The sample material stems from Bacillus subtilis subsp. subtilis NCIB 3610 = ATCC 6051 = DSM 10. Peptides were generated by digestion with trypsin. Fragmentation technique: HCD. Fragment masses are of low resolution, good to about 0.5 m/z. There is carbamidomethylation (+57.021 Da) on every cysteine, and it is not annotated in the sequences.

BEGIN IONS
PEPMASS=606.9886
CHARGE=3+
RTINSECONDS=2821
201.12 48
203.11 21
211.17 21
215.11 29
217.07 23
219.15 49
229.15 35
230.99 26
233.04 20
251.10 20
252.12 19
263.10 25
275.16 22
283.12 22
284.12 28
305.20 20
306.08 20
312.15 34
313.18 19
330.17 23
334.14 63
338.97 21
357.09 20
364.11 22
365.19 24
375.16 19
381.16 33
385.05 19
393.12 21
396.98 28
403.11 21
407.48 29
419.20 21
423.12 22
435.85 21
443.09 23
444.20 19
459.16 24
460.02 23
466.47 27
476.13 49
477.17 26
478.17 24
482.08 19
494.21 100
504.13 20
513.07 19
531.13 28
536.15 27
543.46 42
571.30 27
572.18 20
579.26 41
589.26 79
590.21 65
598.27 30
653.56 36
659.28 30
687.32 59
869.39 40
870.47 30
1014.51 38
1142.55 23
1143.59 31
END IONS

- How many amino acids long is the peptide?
  Residues: 17.

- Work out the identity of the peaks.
  275.16 → y2
459.16 → y4
869.39 → y8
543.46 → y10++
1142.55 → y11
687.32 → y13++
219.15 → b2
334.14 → b3
476.13 → b9++
571.30 → y5-NH3
201.12 → b2-H2O
306.08 → a3
659.28 → y6 or b6-H2O

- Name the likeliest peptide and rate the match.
  * AFDLTEGDTPIAEALKK - 0.99

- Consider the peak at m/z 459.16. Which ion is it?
  m/z 459.16 represents y4, namely the last 4 residues (ALKK), charge 1+.

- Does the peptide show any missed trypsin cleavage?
  Yes: after K16 (1 in all).

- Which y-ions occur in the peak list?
  y2, y4, y8, y10, y11 and y13.